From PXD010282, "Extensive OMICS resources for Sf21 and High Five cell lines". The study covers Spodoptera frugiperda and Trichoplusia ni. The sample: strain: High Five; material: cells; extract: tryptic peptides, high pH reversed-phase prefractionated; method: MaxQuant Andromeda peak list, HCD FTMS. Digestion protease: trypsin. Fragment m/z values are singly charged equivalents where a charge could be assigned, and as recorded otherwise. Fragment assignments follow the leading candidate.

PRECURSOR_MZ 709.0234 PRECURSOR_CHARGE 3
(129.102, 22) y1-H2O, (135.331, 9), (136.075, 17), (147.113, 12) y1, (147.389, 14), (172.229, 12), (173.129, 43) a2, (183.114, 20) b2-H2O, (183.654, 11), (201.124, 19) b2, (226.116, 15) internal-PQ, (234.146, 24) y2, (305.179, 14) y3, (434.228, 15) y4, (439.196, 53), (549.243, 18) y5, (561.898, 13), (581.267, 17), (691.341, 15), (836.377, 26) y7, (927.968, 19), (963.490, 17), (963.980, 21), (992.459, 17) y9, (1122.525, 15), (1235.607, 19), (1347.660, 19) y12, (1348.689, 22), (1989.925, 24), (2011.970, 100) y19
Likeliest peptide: ISAGPQSHILEGVTWDEASK
Assignment confidence: 99%
Also possible: none
Monoisotopic mass: 2124.0487 Da
Bonds covered: 10 of 19
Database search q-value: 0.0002
Observed mass: 2124.048 Da